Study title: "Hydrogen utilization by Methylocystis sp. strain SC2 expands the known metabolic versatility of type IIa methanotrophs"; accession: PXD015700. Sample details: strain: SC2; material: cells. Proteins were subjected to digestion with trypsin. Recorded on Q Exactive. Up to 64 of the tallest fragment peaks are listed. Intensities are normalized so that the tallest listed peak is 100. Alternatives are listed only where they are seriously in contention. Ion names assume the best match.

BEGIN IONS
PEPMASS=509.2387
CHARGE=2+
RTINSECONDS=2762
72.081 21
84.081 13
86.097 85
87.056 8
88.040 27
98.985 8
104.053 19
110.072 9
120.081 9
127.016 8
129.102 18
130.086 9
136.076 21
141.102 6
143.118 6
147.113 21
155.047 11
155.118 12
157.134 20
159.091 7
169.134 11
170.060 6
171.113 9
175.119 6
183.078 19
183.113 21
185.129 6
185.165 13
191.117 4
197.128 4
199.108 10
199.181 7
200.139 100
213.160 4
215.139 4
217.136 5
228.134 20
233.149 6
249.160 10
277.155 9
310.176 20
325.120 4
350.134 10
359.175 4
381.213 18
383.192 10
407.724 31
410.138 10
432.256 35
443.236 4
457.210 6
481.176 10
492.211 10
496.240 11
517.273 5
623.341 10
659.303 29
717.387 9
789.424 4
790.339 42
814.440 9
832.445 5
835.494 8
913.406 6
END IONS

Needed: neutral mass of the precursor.
(m/z − 1.00728) × 2 = 1016.463 Da.

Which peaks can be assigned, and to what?
- 147.113: y1 +K
- 310.176: y2 +Y
- 381.213: y3 +A
- 496.240: y4 +D
- 659.303: y5 +Y
- 790.339: y6 +M
- 228.134: b2 +NL
- 359.175: b3 +M
- 129.102: y1-H2O
- 130.086: y1-NH3
- 87.056: a1
- 200.139: a2
- 350.134: internal-YDA
- 410.138: internal-MYD
- 481.176: internal-MYDA
- 84.081: imm. K-NH3
- 86.097: imm. L/I
- 88.040: imm. D
- 104.053: imm. M
- 136.076: imm. Y

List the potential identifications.
NLMYDAYK
Match probability: 99%
Lower-ranked matches: none

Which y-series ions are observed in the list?
y1, y2, y3, y4, y5 and y6.

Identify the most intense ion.
Ion a2 is the peak at m/z 200.139: the first 2 residues (NL), charge 1+, minus CO.

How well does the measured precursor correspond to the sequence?
m/z (calc) = 509.2391; error = -0.9 ppm.